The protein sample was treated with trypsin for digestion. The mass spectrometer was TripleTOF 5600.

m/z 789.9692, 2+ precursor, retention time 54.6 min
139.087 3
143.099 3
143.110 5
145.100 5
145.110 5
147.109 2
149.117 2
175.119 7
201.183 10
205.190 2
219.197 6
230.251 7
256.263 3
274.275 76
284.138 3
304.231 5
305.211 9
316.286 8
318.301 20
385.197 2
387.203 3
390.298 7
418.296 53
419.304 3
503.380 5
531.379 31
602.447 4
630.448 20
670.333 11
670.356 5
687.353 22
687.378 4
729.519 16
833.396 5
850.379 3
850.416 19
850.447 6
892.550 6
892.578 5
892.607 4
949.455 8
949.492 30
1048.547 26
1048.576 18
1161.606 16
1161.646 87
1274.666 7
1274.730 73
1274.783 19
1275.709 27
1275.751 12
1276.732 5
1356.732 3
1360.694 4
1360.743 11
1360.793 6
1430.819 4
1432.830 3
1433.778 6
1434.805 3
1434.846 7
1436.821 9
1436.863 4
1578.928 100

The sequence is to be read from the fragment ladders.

The neutral mass is 1577.924 Da for the 2+ precursor at m/z 789.9692.

y ions in order from the C-terminus, measured from water plus a proton (19.018):
y1 175.119: +156.101 = R
y? 687.353: +512.234 = a gap, not read here
y? 850.416: +163.063 = Y
y? 949.492: +99.076 = V
y? 1048.547: +99.055 = V
y? 1161.646: +113.099 = L/I
Remaining mass between the last y ion and MH+: 417.29 = L/I with the terminal +304.21

b ladder, read from the N-terminal end, beginning with a proton (1.007):
b1 418.296: +417.289 = L/I with the terminal +304.21
b2 531.379: +113.083 = L/I
b3 630.448: +99.069 = V
b4 729.519: +99.071 = V
b5 892.578: +163.059 = Y

Partial sequence: (itraq8)-LLVVY[512.234 Da]R. Any L could be I.

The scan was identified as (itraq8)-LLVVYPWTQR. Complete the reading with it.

- PWTQ: calculated 512.238, observed 512.234
Peptide mass: 1577.924 Da (calculated).

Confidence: near certain
What each peak is:
175.12	y1 +R
687.35	y5
850.42	y6 +Y
949.49	y7 +V
1048.55	y8 +V
1161.65	y9 +L
418.30	b1 +(itraq8)-L
531.38	b2 +L
630.45	b3 +V
729.52	b4 +V
892.58	b5 +Y
387.20	y3-NH3
670.33	y5-NH3
833.40	y6-NH3
390.30	a1
503.38	a2
602.45	a3
1578.93	prec
305.21	tag ion